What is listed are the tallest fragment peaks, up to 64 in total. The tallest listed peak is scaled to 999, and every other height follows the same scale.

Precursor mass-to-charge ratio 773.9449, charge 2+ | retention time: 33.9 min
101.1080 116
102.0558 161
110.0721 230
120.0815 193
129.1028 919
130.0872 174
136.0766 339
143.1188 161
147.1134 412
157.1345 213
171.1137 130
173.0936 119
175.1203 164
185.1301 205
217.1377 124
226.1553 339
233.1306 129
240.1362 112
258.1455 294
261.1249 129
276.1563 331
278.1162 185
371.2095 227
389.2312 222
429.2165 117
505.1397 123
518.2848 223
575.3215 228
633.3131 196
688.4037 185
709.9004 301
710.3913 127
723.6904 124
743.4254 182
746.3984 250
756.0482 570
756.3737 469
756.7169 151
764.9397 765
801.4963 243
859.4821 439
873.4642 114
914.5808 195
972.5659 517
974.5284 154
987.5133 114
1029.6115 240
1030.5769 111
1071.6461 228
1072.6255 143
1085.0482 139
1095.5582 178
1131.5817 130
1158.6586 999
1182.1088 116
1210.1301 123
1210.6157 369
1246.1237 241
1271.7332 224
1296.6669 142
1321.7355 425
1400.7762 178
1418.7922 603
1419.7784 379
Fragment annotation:
* 147.1134 = y1 +K
* 276.1563 = y2 +E
* 518.2848 = y4 +EI
* 633.3131 = y5 +D
* 746.3984 = y6 +L
* 859.4821 = y7 +L
* 972.5659 = y8 +L
* 1071.6461 = y9 +V
* 1321.7355 = y11 +YS
* 1418.7922 = y12 +P
* 709.9004 = y12²⁺
* 226.1553 = b2 +KP
* 575.3215 = b5 +YSV
* 688.4037 = b6 +L
* 801.4963 = b7 +L
* 914.5808 = b8 +L
* 1029.6115 = b9 +D
* 1158.6586 = b10 +E
* 1271.7332 = b11 +I
* 1400.7762 = b12 +E
* 129.1028 = y1-H2O
* 130.0872 = y1-NH3
* 258.1455 = y2-H2O
* 371.2095 = b3-H2O
* 101.1080 = a1
* 764.9397 = p-H2O²⁺
* 233.1306 = PY-CO internal
* 261.1249 = PY internal
* 102.0558 = imm. E
* 136.0766 = imm. Y
Candidate sequences:
  KPYSVLLLDEIEK [65%]
  KPYSVILLDEIEK [30%]
The sequence fits with Ile and with Leu.
Neutral mass: 1545.875 Da

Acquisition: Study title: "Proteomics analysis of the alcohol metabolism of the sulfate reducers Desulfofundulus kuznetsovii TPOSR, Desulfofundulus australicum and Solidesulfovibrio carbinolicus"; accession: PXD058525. Recorded for this sample: material: cells; genotype: wild type; treatment: electron donor: methanol; dose: 20 mM; medium: sulfate basal medium with cobalt and vitamin B12; time: mid-exponential phase. Peptides were produced with trypsin as the protease. Instrument = Orbitrap Exploris 480; fragmentation = HCD.